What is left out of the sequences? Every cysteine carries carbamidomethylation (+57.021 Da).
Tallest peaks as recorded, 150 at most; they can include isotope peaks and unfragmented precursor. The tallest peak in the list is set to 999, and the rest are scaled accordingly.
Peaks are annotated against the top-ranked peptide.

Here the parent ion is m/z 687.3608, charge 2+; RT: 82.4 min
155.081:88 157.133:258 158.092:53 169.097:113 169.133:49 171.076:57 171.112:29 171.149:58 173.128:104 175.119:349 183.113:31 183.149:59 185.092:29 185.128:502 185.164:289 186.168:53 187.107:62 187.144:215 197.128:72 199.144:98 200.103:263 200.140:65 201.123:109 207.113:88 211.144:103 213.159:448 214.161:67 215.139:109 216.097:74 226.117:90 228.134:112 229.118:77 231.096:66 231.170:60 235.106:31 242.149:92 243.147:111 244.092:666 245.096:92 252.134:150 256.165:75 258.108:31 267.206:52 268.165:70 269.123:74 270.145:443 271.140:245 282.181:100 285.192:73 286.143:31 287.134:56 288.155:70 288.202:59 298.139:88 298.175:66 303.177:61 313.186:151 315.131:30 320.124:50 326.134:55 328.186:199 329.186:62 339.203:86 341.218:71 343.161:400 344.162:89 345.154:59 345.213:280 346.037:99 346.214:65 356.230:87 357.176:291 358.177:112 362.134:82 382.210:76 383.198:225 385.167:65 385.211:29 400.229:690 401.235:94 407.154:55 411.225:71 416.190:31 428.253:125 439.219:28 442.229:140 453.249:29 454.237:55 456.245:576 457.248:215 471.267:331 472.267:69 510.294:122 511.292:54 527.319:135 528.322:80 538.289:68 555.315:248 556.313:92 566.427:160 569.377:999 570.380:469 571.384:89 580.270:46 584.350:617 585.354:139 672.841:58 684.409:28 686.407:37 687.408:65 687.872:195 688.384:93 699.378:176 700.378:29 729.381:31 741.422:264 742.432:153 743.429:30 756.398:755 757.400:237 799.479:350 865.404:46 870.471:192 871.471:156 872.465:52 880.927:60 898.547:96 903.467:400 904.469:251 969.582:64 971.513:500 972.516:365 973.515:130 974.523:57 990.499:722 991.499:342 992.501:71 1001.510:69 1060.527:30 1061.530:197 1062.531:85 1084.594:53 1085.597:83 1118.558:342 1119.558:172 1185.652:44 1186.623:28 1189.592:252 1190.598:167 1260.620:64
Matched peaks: {"756.398": "y8", "990.499": "y10", "400.229": "y4", "584.350": "y6", "185.128": "b2", "175.119": "y1", "991.499": "y10+i", "1118.558": "y12", "471.267": "y5", "357.176": "GDLA internal", "200.103": "AAG internal", "157.133": "a2", "1189.592": "y13", "271.140": "AAGA internal", "757.400": "y8+i", "383.198": "y4-NH3", "1061.530": "y11", "699.378": "y7", "1119.558": "y12+i", "1190.598": "y13+i", "313.186": "b4", "585.354": "y6+i", "358.177": "GDLA internal+i", "282.181": "LAP internal", "401.235": "y4+i", "226.117": "APG internal", "339.203": "LAPG internal", "1062.531": "y11+i", "256.165": "b3", "216.097": "GAS internal", "285.192": "a4", "992.501": "y10+2i", "472.267": "y5+i", "1260.620": "y14", "303.177": "y3", "287.134": "AGAS internal", "454.237": "y5-NH3", "407.154": "SFGD internal", "158.092": "y1-NH3", "320.124": "FGD internal", "453.249": "b6-H2O", "700.378": "y7+i"}
Potential peptides:
1) LAAGASFGDLAPGAR (confidence 99%)
Elemental formula: C60H96N18O19 | Explained intensity: 38% | Cleavages seen: 12 of 14 | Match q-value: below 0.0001 | Source protein: Pantothenate synthetase (panC, Q5LWR2) | Position in protein: 215-229 | Taxon: Ruegeria pomeroyi | Neutral mass: 1372.707 Da
Likely co-fragmented peptide: VSTLTEGDPALLR, charge 2, m/z 686.38; its peaks: b2 187.107, b3 288.155, y2 288.202, y5 569.377, y7 741.422, y8 870.471, y9 971.513, y10 1084.594, y11 1185.652

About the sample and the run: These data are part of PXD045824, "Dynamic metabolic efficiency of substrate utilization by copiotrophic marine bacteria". Species in the dataset: Alteromonas macleodii and Ruegeria pomeroyi DSS-3. Experimental condition: strain: DSS-3; material: cells; medium: acetate. For digestion, trypsin was used. These spectra were measured on Orbitrap Fusion.